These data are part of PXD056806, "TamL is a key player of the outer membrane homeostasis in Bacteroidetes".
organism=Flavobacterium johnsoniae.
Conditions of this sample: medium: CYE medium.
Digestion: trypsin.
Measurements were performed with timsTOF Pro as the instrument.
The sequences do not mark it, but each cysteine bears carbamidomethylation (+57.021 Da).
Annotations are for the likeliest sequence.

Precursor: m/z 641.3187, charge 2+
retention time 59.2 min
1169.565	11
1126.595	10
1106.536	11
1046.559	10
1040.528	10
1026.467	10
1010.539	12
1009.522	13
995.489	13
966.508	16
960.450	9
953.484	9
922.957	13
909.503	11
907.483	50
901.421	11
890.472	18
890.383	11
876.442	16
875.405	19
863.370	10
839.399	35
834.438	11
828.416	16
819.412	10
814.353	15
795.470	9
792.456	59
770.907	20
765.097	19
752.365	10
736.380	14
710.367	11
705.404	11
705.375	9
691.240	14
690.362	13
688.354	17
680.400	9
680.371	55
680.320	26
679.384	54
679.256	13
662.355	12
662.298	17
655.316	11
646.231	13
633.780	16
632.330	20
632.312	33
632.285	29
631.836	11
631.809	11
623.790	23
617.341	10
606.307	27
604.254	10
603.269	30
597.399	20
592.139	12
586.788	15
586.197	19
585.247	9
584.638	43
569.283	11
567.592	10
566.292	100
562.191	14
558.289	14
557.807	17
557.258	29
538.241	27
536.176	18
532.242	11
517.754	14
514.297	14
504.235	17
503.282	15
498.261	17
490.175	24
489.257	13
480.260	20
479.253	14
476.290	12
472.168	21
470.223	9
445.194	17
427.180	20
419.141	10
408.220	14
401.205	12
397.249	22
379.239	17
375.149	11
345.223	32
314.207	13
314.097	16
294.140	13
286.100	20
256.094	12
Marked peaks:
| m/z | ion |
|---|---|
| 566.29 | y5 |
| 792.46 | y7 |
| 679.38 | y6 |
| 907.48 | y8 |
| 632.31 | p-H2O++ |
| 603.27 | b6 |
| 490.18 | b5 |
| 472.17 | b5-H2O |
| 890.47 | y8-NH3 |
| 445.19 | internal-DTDL |
| 408.22 | y3 |
| 479.25 | y4 |
| 314.21 | internal-LIS |
| 256.09 | b3-H2O |
| 662.36 | y6-NH3 |
| 375.15 | b4 |
| 1106.54 | y10-NH3 |
| 419.14 | internal-SDTD |
| 585.25 | b6-H2O |
Proposed peptides:
1. ASDTDLISAFNK	0.99
Mods: none
Elemental formula: C55H88N14O21
Precursor error: -1.6 ppm
Cleavages seen: 6 of 11
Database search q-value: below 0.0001
Protein: Uncharacterized protein (Fjoh_1486, A5FJV6)
Taxon: Flavobacterium johnsoniae
Residues the ladder does not order: A1-T4, F10-K12